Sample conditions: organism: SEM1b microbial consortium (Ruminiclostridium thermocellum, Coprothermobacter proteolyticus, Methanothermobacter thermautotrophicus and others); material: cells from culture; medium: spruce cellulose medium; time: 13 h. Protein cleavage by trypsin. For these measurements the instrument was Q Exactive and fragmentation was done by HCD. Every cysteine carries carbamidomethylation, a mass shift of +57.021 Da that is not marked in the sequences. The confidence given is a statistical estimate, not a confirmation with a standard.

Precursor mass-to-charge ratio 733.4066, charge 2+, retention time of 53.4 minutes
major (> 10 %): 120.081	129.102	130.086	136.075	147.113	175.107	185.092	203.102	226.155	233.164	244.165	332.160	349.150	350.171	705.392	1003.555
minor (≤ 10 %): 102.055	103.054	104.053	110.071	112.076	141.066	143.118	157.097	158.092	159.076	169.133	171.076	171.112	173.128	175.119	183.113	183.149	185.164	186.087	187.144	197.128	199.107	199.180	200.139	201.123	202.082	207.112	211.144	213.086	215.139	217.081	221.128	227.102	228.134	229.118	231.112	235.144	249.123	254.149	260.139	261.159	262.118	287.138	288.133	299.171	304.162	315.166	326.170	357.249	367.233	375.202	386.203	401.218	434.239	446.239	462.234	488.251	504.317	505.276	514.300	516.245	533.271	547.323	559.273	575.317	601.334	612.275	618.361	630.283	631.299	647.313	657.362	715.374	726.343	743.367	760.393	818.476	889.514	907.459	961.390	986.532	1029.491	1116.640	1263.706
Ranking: {"TTFLNALSNFIPK": "99%"}
Chemical formula: C69H108N16O19
Monoisotopic mass: 1464.7977 Da
Precursor error: +0.7 ppm
Matched intensity: 76%
Cleavages seen: 11 of 12
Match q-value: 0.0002
Protein's organism: Acetivibrio thermocellus
Observed mass: 1464.799 Da
Peak identities: imm(F) (120.081), y1-H2O (129.102), y1-NH3 (130.086), y1 (147.113), int NA-CO (158.092), int LS-CO (173.128), a2 (175.107), int LS-H2O (183.113), int IP-CO (183.149), b2-H2O (185.092), int NA (186.087), int LN-CO (200.139), int LS (201.123), int SN (202.082), b2 (203.102), int IP (211.144), int TF-CO (221.128), y2-H2O (226.155), int LN (228.134), int TF-H2O (231.112), int FL-CO (233.164), y2 (244.165), int TF (249.123), int FL (261.159), int NF (262.118), int LNA (299.171), int LSN (315.166), b3-H2O (332.160), int SNF (349.150), b3 (350.171), y3 (357.249), int FLN (375.202), int NALS (386.203), int FLNA (446.239), int LSNF (462.234), y4 (504.317), y5-NH3 (601.334), y5 (618.361), y6 (705.392), y7 (818.476), y8 (889.514), y9-NH3 (986.532), y9 (1003.555), y10 (1116.640), y11 (1263.706)